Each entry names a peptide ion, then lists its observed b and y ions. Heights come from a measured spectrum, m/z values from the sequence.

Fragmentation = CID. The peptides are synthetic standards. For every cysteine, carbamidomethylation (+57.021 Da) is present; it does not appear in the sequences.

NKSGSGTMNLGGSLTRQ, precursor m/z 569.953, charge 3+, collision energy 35
194.103 1 b4++
243.145 3 b2
259.158 1 y4++
266.130 1 b6++
302.674 1 y5++
303.178 8 y2
316.654 1 b7++
330.177 1 b3
331.185 2 y6++
359.696 4 y7++
382.174 1 b8++
387.199 2 b4
404.225 31 y3
416.238 7 y8++
439.195 9 b9++
473.259 9 y9++
474.231 6 b5
495.737 62 b10++
517.309 18 y4
524.248 14 b11++
531.252 3 b6
538.779 8 y10++
552.759 21 b12++
589.303 1 y11++
596.275 9 b13++
604.341 12 y5
617.814 3 y12++
632.300 5 b7
652.817 8 b14++
661.330 27 y13++
661.363 27 y6
689.841 2 y14++
703.341 11 b15++
718.384 81 y7
733.357 14 y15++
763.340 7 b8
781.391 100 b16++
797.404 1 y16++
831.468 5 y8
877.383 8 b9
945.511 3 y9
990.467 4 b10
1047.489 1 b11
1076.552 1 y10
1104.510 1 b12
1177.599 1 y11
1191.542 1 b13
1234.621 1 y12

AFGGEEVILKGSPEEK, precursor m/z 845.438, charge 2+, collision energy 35
276.134 10 b3
276.155 10 y2
333.156 1 b4
405.198 2 y3
444.245 6 y8++
462.198 6 b5
502.251 43 y4
550.322 2 y10++
551.301 2 b11++
589.283 12 y5
591.241 7 b6
614.843 5 y11++
643.343 1 b13++
646.304 100 y6
679.364 7 y12++
690.309 24 b7
707.864 14 b14++
707.875 14 y13++
736.386 61 y14++
772.386 7 b15++
774.399 65 y7
803.393 46 b8
809.920 17 y15++
887.483 71 y8
916.477 35 b9
1000.567 75 y9
1044.572 13 b10
1099.636 39 y10
1101.594 16 b11
1188.626 43 b12
1228.678 21 y11
1285.679 1 b13
1357.721 3 y12
1414.721 29 b14
1414.742 29 y13
1471.764 9 y14
1543.764 13 b15

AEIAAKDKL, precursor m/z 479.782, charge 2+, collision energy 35
201.087 42 b2
260.197 7 y2
292.674 1 b6++
314.171 22 b3
323.200 3 y6++
350.187 1 b7++
375.224 10 y3
379.742 100 y7++
385.208 10 b4
414.235 41 b8++
444.263 9 y8++
456.245 24 b5
503.319 11 y4
574.356 33 y5
584.340 3 b6
645.393 62 y6
699.367 11 b7
758.477 39 y7
827.462 10 b8
887.520 1 y8

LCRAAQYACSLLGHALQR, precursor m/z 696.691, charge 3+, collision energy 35
244.153 1 y4++
251.134 1 b4++
274.122 1 b2
303.178 5 y2
312.682 10 y5++
341.193 9 y6++
397.735 11 y7++
416.262 12 y3
430.223 3 b3
432.213 2 b7++
454.277 7 y8++
467.732 10 b8++
487.299 30 y4
497.793 6 y9++
501.260 5 b4
547.747 5 b9++
572.297 5 b5
577.809 10 y10++
591.263 12 b10++
613.327 7 y11++
624.358 32 y5
647.805 10 b11++
681.379 100 y6
700.356 3 b6
704.347 1 b12++
732.858 2 b13++
794.407 56 y14++
794.463 56 y7
801.387 17 b14++
829.925 5 y15++
836.906 20 b15++
863.419 7 b7
893.448 10 b16++
907.547 14 y8
907.976 14 y16++
934.456 15 b8
957.477 19 b17++
994.579 14 y9
1094.487 5 b9
1154.610 8 y10
1181.519 6 b10
1225.647 2 y11
1294.603 8 b11
1388.710 1 y12
1407.687 6 b12
1464.709 5 b13
1516.769 1 y13

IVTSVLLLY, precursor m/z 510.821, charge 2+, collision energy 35
182.081 45 y1
213.160 7 b2
295.165 31 y2
314.207 2 b3
401.239 1 b4
408.249 39 y3
500.308 31 b5
521.333 24 y4
613.392 45 b6
620.402 4 y5
707.434 4 y6
726.476 43 b7
808.482 6 y7
839.560 100 b8

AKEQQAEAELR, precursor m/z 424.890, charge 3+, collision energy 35
144.605 1 y2++
165.095 1 b3++
175.119 7 y1
200.139 15 b2
209.126 1 y3++
229.124 1 b4++
244.645 8 y4++
288.203 21 y2
293.153 15 b5++
309.166 5 y5++
328.672 40 b6++
329.182 40 b3
344.685 13 y6++
393.193 51 b7++
408.714 10 y7++
417.246 31 y3
457.241 9 b4
472.743 4 y8++
488.283 100 y4
493.233 8 b9++
537.265 13 y9++
549.775 1 b10++
585.299 12 b5
601.312 6 y10++
617.325 62 y5
656.336 12 b6
688.362 15 y6
785.379 6 b7
816.421 1 y7
856.416 1 b8
944.480 1 y8
985.458 1 b9

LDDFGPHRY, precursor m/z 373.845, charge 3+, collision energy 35
182.081 4 y1
229.118 10 b2
238.124 1 y3++
286.651 3 y4++
315.161 4 y5++
338.182 1 y2
344.145 7 b3
388.696 35 y6++
446.209 43 y7++
469.728 8 b8++
475.241 1 y3
491.214 1 b4
503.723 100 y8++
548.235 1 b5
572.294 1 y4
629.315 2 y5
645.288 1 b6
776.384 1 y6
891.411 1 y7

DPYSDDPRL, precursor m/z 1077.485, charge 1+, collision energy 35
385.256 50 y3
500.283 2 y4
578.209 1 b5
615.310 1 y5
693.236 1 b6
702.342 1 y6
865.405 4 y7
946.390 1 b8
962.458 100 y8